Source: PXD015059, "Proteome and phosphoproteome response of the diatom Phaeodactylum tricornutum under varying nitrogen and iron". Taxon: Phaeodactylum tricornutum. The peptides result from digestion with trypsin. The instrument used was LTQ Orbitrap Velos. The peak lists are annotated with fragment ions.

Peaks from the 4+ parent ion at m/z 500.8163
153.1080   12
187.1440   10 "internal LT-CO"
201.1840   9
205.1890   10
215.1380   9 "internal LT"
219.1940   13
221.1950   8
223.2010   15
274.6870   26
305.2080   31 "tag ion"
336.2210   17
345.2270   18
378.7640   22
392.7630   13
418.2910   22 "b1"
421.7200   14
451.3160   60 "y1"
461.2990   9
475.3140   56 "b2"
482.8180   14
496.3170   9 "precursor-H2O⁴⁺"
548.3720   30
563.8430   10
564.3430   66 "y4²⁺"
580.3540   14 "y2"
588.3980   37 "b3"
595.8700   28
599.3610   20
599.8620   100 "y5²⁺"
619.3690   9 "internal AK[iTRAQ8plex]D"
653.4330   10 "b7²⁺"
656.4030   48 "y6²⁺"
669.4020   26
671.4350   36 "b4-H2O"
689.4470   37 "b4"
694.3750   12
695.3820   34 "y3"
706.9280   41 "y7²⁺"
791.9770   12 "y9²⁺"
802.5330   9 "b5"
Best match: [iTRAQ8plex]-IGLTLAK[iTRAQ8plex]DEK[iTRAQ8plex] - confident
Chemical formula: C69[13C]21H158N21[15N]3O25
Calculated monoisotopic mass: 1999.2446 Da
Share of listed intensity explained: 67%
Backbone bonds with an ion: 9 of 9
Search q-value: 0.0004
Species: Phaeodactylum tricornutum
Observed mass: 1999.236 Da
Order taken from the database: none